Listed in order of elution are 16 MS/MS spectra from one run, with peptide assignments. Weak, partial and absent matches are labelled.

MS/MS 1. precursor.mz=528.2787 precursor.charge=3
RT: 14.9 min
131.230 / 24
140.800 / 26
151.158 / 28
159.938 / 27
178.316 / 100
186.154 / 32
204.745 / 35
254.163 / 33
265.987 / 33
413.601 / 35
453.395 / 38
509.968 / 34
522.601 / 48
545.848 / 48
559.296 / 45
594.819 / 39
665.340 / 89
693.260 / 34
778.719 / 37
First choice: unassigned

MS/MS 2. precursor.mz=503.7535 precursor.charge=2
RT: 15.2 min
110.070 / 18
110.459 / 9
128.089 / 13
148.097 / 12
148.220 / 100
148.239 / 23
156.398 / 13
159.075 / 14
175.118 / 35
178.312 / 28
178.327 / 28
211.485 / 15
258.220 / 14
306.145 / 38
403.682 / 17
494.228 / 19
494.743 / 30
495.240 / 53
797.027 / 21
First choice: not identified

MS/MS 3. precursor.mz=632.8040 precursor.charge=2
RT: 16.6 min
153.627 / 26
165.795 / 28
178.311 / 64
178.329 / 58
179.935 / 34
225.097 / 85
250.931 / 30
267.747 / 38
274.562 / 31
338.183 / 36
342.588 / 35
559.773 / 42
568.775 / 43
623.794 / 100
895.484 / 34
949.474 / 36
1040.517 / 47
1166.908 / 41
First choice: no peptide assigned

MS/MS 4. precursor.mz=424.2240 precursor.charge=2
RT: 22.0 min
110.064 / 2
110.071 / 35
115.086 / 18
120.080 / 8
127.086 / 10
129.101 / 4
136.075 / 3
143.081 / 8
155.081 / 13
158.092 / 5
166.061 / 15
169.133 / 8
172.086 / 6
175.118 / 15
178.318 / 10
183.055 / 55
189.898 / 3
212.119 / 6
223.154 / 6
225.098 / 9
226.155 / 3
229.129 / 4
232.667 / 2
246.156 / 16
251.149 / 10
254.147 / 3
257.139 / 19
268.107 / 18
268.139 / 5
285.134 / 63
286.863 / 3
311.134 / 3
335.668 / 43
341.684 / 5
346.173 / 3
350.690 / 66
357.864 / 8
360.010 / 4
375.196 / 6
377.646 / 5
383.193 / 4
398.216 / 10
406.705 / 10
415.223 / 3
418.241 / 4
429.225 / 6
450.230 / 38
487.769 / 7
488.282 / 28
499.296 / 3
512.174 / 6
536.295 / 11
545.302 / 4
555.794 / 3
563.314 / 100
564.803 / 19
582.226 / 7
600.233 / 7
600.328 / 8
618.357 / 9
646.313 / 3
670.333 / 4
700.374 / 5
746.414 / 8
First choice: FHLSSTR, probability 50%; or something unlisted, probability 50%
Annotation: imm H (110.071), imm F (120.080), y1-NH3+ (158.092), y1+ (175.118), HL-CO internal (223.154), HL internal (251.149), a2+ (257.139), b2+ (285.134), y6-H2O++ (341.684), y3-NH3+ (346.173), y6++ (350.690), b3+ (398.216), precursor-H2O++ (415.223), y4+ (450.230), y5-H2O+ (545.302), y5+ (563.314), y6+ (700.374)

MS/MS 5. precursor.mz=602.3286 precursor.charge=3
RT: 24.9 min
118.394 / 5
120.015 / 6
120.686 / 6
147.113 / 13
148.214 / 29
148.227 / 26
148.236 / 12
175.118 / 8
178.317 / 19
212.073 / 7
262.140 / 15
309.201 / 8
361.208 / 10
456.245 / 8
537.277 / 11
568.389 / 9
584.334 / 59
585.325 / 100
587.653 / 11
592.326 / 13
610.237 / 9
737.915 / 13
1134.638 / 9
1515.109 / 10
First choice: no confident match

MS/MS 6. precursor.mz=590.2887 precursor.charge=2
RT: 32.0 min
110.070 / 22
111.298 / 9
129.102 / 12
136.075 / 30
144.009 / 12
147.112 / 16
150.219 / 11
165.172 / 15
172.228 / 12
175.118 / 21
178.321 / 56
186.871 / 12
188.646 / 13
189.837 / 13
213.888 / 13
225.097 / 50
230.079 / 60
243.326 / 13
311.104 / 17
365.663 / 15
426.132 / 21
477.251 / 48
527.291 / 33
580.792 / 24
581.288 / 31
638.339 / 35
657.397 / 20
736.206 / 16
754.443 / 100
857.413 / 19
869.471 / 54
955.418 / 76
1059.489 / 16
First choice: YM[Oxidation]DPPSAIAAK, probability 75%; or something unlisted, probability 25%
Annotation: y1-H2O+ (129.102), imm Y (136.075), y1+ (147.112), b2+ (311.104), b3+ (426.132), precursor-H2O++ (581.288), y7+ (657.397), y8+ (754.443), y9+ (869.471)

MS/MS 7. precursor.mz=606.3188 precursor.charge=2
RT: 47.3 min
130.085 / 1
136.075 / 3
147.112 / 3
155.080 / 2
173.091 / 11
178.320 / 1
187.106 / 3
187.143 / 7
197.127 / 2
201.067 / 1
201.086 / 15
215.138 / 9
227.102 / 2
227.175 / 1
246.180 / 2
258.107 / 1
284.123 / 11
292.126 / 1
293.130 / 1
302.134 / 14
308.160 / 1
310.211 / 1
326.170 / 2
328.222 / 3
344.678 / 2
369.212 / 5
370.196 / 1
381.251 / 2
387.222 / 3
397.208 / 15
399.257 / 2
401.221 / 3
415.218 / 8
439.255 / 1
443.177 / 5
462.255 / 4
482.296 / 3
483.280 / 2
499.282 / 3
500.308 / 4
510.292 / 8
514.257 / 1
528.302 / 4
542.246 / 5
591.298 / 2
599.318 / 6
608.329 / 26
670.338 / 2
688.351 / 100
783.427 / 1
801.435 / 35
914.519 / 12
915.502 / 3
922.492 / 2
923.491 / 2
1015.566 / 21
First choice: no peptide assigned

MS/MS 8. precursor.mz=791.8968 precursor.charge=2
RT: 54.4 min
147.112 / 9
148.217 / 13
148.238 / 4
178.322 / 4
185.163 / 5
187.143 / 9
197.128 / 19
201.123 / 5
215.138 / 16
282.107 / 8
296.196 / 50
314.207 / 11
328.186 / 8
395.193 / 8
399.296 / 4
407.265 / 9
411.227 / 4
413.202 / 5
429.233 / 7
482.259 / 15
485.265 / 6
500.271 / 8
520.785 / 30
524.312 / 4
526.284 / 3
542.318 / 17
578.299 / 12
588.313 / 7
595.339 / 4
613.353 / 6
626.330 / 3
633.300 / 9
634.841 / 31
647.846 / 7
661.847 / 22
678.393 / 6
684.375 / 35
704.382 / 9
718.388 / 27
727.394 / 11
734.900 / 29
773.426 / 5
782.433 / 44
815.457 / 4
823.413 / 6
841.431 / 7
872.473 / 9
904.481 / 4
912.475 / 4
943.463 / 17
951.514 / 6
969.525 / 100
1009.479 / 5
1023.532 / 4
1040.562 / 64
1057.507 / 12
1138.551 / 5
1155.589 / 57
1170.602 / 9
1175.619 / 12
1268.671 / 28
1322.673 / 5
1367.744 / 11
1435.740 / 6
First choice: DPSIINPAAAPMSNGK, probability 90%
Annotation: y1+ (147.112), b3-H2O+ (282.107), b4-H2O+ (395.193), b4+ (413.202), b5+ (526.284), y6+ (633.300), y10+ (943.463), y11+ (1057.507)

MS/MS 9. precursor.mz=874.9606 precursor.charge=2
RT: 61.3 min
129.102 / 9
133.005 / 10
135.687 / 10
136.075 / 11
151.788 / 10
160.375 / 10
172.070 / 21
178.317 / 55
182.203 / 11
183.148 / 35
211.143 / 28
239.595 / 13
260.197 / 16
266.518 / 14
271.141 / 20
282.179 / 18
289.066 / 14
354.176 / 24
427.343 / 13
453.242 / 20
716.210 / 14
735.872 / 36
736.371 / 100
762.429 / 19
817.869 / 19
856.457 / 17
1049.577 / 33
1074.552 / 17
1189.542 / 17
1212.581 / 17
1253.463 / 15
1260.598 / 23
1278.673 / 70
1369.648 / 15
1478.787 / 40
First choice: NGVTVTQTWTTSNVLK, probability 90%
Annotation: y1-H2O+ (129.102), b2+ (172.070), y2+ (260.197), b3+ (271.141), b4-H2O+ (354.176), b5-H2O+ (453.242), y7+ (762.429), y9+ (1049.577), y11+ (1278.673), y13+ (1478.787)

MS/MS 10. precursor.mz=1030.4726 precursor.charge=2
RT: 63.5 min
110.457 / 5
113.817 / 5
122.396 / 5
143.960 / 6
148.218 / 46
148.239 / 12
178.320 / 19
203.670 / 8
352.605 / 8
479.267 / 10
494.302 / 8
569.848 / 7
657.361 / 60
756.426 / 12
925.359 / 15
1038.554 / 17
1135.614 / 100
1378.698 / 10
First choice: unidentified

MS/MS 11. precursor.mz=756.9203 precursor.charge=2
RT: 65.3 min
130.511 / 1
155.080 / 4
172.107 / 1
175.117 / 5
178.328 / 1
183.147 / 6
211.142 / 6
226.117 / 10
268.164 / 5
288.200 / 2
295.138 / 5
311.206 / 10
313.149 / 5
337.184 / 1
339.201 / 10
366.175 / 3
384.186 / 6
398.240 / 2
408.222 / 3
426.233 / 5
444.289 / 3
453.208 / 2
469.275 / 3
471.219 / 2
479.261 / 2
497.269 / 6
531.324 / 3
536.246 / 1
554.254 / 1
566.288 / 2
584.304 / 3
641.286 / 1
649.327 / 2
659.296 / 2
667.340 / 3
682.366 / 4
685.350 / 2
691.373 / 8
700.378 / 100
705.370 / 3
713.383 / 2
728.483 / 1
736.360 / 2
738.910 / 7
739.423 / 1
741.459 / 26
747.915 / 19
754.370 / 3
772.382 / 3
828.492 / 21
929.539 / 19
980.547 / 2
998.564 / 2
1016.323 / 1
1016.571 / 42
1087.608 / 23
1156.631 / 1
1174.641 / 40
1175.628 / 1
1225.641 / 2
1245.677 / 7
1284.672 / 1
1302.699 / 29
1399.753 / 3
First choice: LPGASASTSPLSGVLR, probability 99%
Annotation: PG internal (155.080), y1+ (175.117), a2+ (183.147), b2+ (211.142), PGA internal (226.117), b3+ (268.164), y2+ (288.200), a4+ (311.206), PGAS internal (313.149), b4+ (339.201), PGASA internal (384.186), a5+ (398.240), b5-H2O+ (408.222), b5+ (426.233), y4+ (444.289), a6+ (469.275), PGASAS internal (471.219), b6-H2O+ (479.261), b6+ (497.269), y5+ (531.324), b7-H2O+ (566.288), b7+ (584.304), b8-H2O+ (667.340), b8+ (685.350), y15-H2O++ (691.373), y15++ (700.378), y7+ (741.459), precursor-H2O++ (747.915), b9-H2O+ (754.370), b9+ (772.382), y8+ (828.492), y9+ (929.539), y10-H2O+ (998.564), y10+ (1016.571), y11+ (1087.608), y12-H2O+ (1156.631), y12+ (1174.641), b14+ (1225.641), y13+ (1245.677), y14+ (1302.699), y15+ (1399.753)

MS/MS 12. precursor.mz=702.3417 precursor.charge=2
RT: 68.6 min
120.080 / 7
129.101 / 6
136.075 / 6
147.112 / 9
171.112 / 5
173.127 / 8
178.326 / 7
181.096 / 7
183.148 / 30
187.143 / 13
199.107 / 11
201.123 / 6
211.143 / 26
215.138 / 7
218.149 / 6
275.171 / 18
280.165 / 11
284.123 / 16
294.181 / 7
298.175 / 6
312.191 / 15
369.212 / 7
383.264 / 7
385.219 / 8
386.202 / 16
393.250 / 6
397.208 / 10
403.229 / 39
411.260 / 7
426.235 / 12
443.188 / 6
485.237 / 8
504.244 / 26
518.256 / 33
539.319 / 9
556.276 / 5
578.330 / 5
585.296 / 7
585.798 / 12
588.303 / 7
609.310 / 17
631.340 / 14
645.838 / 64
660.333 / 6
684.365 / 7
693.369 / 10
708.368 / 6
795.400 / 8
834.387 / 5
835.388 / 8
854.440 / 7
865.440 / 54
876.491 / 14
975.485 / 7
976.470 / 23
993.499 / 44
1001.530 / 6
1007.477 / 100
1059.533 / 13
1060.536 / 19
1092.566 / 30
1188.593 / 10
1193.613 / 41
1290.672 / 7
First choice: ADPLPDSLDAFSR, probability 80%; or something unlisted, probability 20%
Annotation: imm F (120.080), b3+ (284.123), a4+ (369.212), b4+ (397.208), y9++ (504.244), y11++ (609.310), y6+ (708.368), y7+ (795.400), y9+ (1007.477)

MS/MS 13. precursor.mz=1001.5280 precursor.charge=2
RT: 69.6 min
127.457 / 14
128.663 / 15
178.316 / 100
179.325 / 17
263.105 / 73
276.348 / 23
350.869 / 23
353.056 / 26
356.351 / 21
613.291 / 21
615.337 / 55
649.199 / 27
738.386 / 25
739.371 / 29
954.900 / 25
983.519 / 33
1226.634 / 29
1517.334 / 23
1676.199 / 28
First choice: no peptide assigned

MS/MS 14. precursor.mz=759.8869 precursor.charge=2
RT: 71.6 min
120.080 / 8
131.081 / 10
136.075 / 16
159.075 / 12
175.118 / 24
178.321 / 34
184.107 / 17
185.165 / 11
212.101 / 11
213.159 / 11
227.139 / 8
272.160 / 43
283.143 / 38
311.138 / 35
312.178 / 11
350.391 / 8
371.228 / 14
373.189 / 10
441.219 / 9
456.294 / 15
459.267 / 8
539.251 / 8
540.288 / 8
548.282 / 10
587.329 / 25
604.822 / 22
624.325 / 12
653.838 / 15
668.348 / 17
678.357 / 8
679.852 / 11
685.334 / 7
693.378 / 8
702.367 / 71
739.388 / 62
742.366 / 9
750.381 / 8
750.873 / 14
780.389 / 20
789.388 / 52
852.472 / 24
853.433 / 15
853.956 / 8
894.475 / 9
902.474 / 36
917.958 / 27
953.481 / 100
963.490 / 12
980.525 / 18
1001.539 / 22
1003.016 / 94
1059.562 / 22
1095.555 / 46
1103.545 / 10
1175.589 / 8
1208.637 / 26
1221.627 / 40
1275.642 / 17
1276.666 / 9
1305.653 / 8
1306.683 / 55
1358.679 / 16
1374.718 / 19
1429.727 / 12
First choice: none found

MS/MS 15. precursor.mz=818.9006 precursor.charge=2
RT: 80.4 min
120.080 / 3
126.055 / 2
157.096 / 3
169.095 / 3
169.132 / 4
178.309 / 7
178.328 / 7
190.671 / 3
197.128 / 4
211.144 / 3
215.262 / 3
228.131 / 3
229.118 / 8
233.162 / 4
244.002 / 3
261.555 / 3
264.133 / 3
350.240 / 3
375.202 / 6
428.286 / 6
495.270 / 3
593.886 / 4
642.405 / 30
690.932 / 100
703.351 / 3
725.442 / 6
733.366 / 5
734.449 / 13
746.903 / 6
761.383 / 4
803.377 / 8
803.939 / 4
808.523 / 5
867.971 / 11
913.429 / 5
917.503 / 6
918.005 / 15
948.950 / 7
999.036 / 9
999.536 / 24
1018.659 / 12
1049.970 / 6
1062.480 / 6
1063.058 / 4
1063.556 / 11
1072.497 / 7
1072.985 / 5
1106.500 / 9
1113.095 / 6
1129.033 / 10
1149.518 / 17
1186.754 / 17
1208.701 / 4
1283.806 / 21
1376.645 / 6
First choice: IFNLSDEGWDAITR, probability 90%
Annotation: imm F (120.080), a2+ (233.162), b3+ (375.202), y6+ (761.383), b9+ (1062.480), y10+ (1149.518), y12+ (1376.645)

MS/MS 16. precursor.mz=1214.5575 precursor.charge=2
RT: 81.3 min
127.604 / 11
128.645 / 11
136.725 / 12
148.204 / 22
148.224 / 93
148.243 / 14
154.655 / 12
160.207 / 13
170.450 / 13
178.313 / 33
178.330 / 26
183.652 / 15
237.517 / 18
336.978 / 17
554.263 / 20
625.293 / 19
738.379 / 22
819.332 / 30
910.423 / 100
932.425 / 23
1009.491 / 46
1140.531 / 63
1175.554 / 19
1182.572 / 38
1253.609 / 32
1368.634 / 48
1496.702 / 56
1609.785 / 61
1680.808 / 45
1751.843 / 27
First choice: GQNTEM[Oxidation]AAIQDIMVGDLASEYR, probability 95%; or GQNTEMSAIQDIMVGDLASEYR, probability 5%
More than one sequence is compatible with the scan.
Annotation (best match): y4+ (554.263), y5+ (625.293), y6+ (738.379), b8+ (819.332), y8+ (910.423), b9+ (932.425), y9+ (1009.491), y10+ (1140.531), y11+ (1253.609), y12+ (1368.634), y13+ (1496.702), y14+ (1609.785), y15+ (1680.808), y16+ (1751.843)

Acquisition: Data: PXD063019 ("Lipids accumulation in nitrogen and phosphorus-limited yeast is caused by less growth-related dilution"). The study's record names Yarrowia lipolytica and Rhodotorula toruloides. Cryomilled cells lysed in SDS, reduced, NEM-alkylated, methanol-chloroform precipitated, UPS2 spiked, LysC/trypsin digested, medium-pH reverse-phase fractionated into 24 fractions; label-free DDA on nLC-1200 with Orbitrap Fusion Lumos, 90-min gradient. The sample: strain: IFO0880; material: cells; method: label-free data-dependent acquisition, Orbitrap Fusion Lumos. Digestion was done with trypsin. Fragmentation was done with HCD.